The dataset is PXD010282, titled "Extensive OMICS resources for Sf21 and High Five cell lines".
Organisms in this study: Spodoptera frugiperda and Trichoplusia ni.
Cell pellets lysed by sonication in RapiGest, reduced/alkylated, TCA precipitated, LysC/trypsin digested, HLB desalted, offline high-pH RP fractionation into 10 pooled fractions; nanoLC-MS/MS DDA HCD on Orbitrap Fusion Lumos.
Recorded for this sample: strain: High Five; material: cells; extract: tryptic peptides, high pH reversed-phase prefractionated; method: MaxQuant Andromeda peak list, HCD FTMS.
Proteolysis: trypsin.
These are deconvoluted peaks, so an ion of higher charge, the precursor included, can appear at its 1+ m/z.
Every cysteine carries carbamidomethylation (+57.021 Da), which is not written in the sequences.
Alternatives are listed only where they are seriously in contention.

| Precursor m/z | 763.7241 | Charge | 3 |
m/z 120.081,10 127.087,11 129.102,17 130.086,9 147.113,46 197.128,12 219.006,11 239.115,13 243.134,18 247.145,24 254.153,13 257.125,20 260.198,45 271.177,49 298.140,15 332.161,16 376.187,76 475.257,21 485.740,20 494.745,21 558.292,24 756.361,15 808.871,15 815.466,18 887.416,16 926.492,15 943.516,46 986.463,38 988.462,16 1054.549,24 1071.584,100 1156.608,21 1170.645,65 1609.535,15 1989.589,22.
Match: [Carbamyl]-VKIEEMNTMVQQQQEAVIK (moderate, 80%); alternatively something else (very weak, 20%)
Peak annotations: 147.113 [y1], 260.198 [y2], 815.466 [y7], 943.516 [y8], 1071.584 [y9], 1170.645 [y10], 271.177 [b2], 887.416 [b7], 988.462 [b8], 494.745 [b8++], 129.102 [y1-H2O], 130.086 [y1-NH3], 926.492 [y8-NH3], 1054.549 [y9-NH3], 254.153 [b2-NH3], 127.087 [b2-H2O++], 756.361 [b6-NH3], 485.740 [b8-H2O++], 243.134 [IE internal], 257.125 [QQ internal], 332.161 [TMV internal]